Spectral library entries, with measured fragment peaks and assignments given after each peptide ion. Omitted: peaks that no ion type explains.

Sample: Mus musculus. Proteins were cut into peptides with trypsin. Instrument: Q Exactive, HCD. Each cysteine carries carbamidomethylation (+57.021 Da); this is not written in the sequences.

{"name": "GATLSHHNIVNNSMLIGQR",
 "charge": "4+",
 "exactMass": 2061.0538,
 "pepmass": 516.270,
 "mass": [158.091,175.118,343.171,360.198,409.696,456.254,466.239,473.281,572.793,586.368,629.813,664.325,664.826,673.331,717.403,818.384,931.473,1030.543],
 "I": [0.098,0.417,0.090,0.863,0.143,0.074,0.199,1.000,0.266,0.803,0.230,0.245,0.273,0.263,0.237,0.131,0.190,0.214],
 "annotation": ["y1-NH3","y1","y3-NH3","y3","b8^2","y4-NH3","b9^2","y4","b11^2","y5","b12^2","b13-H2O^2","b13-H2O^2 M+1","b13^2","y6","b8","b9","b10"]}
Chance of being right: 99%

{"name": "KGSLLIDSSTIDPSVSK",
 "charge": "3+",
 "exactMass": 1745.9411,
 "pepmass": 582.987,
 "mass": [129.102,130.085,147.112,234.144,333.213,371.230,386.240,471.329,499.327,517.296,612.404,632.322,727.433,745.404,796.456,814.473,846.447,883.479,984.523,1002.545],
 "I": [0.194,0.062,0.127,0.158,0.080,0.055,0.073,0.080,0.323,1.000,0.206,0.310,0.212,0.186,0.060,0.068,0.127,0.100,0.111,0.067],
 "annotation": ["y1-H2O","y1-NH3","y1","y2","y3","int. GSLL","b4","a5","b5","y5","b6","y6","b7","y7","b8-H2O","b8","y8","b9-H2O","b10-H2O","b10"]}
Chance of being right: 99%

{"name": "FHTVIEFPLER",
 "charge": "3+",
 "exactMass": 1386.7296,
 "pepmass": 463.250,
 "mass": [102.055,110.071,120.080,158.091,173.128,175.118,183.112,183.148,201.123,211.144,213.159,215.138,243.132,257.652,285.133,304.160,368.171,386.180,417.243,467.239,485.249,497.266,514.296,598.333,661.367,709.362,727.379],
 "I": [0.110,0.172,1.000,0.042,0.040,0.317,0.051,0.097,0.086,0.069,0.039,0.042,0.047,0.228,0.225,0.095,0.067,0.097,0.208,0.087,0.086,0.052,0.753,0.083,0.082,0.040,0.078],
 "annotation": ["imm. E","imm. H","imm. F","y1-NH3","int. TV-CO","y1","int. TV-H2O","int. PL-CO","int. TV","int. PL","int. VI","int. IE-CO","int. IE","y4^2","b2","y2","b3-H2O","b3","y3","b4-H2O","b4","y4-NH3","y4","b5","y5","b6-H2O","b6"]}
Chance of being right: 99%